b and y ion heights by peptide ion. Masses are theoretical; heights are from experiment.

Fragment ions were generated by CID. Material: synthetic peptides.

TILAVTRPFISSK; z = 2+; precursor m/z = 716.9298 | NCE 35
215.139 23 b2
234.145 17 y2
321.177 73 y3
328.223 44 b3
339.695 6 y6++
378.242 6 b7++
399.260 38 b4
426.769 8 b8++
434.261 19 y4
468.269 15 y8++
498.329 21 b5
500.303 17 b9++
517.803 8 y9++
553.322 98 y10++
556.845 10 b10++
581.329 17 y5
599.376 33 b6
600.361 17 b11++
609.864 52 y11++
643.877 6 b12++
666.406 15 y12++
678.382 100 y6
755.477 94 b7
834.483 40 y7
852.530 4 b8
935.531 83 y8
999.599 10 b9
1034.599 44 y9
1105.636 42 y10
1112.683 27 b10
1199.715 19 b11
1218.720 29 y11
1286.747 10 b12

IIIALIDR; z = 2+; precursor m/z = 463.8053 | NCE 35
227.175 43 b2
340.259 9 b3
350.721 11 y6++
403.230 14 y3
407.263 6 y7++
411.297 17 b4
516.314 24 y4
524.381 8 b5
587.351 23 y5
700.435 100 y6
813.519 2 y7

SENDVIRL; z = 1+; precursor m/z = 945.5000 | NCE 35
288.203 2 y2
401.287 7 y3
446.152 12 b4
500.355 100 y4
545.220 12 b5
615.382 8 y5
658.304 5 b6
729.425 85 y6
814.405 52 b7
858.468 2 y7

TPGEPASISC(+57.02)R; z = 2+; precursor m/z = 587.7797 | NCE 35
199.108 3 b2
256.129 5 b3
385.172 34 b4
395.697 14 y7++
422.182 7 y3
535.266 4 y4
537.256 21 y10++
553.262 1 b6
622.298 9 y5
693.335 4 y6
753.378 1 b8
790.388 100 y7
919.430 3 y8
976.452 12 y9

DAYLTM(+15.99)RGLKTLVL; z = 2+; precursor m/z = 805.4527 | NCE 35
350.135 13 b3
445.302 2 y4
463.219 4 b4
519.258 1 b9++
564.266 3 b5
573.397 9 y5
574.347 4 y10++
583.305 3 b10++
630.889 4 y11++
633.829 33 b11++
690.371 24 b12++
711.302 1 b6
712.421 7 y12++
739.905 29 b13++
743.503 2 y7
747.939 23 y13++
867.403 11 b7
899.604 3 y8
924.424 5 b8
1037.508 100 b9
1046.639 3 y9
1147.687 7 y10
1165.603 25 b10
1260.771 2 y11
1266.651 2 b11

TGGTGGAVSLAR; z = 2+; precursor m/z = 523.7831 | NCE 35
159.076 3 b2
216.098 5 b3
246.156 8 y2
317.146 10 b4
337.203 2 y7++
359.240 12 y3
374.167 5 b5
416.238 4 y9++
431.188 7 b6
444.749 11 y10++
446.272 64 y4
473.259 9 y11++
502.226 100 b7
545.341 42 y5
601.294 13 b8
616.378 18 y6
673.399 41 y7
688.326 4 b9
730.421 55 y8
801.410 3 b10
831.468 9 y9
888.490 8 y10
945.511 1 y11

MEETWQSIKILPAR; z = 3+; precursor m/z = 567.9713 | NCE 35
261.090 10 b2
343.209 6 y3
349.240 1 y6++
390.133 3 b3
449.298 3 y8++
456.293 2 y4
491.181 1 b4
513.327 6 y9++
606.367 10 y10++
623.810 2 b10++
656.890 13 y11++
680.352 2 b11++
721.412 100 y12++
728.879 2 b12++
785.933 37 y13++

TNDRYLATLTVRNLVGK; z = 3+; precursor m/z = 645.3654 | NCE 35
204.134 5 y2
303.203 2 y3
416.287 1 y4
443.777 4 y8++
468.233 1 b8++
487.226 2 b4
500.319 3 y9++
524.775 2 b9++
530.330 3 y5
550.843 4 y10++
575.299 2 b10++
586.362 3 y11++
624.833 8 b11++
686.431 4 y6
702.883 6 b12++
724.435 3 y13++
759.905 16 b13++
763.373 4 b6
785.499 5 y7
802.486 13 y14++
816.447 34 b14++
834.410 5 b7
859.999 3 y15++
865.981 100 b15++
886.547 12 y8
894.492 44 b16++
917.021 4 y16++
935.458 5 b8
999.631 3 y9
1048.542 2 b9

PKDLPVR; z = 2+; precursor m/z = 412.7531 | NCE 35
175.119 7 y1
226.155 33 b2
227.637 4 b4++
242.666 7 y4++
274.187 4 y2
300.179 1 y5++
325.697 1 b6++
341.182 29 b3
364.227 32 y6++
371.240 18 y3
454.266 9 b4
484.324 36 y4
551.319 8 b5
599.351 100 y5
650.387 4 b6
727.446 10 y6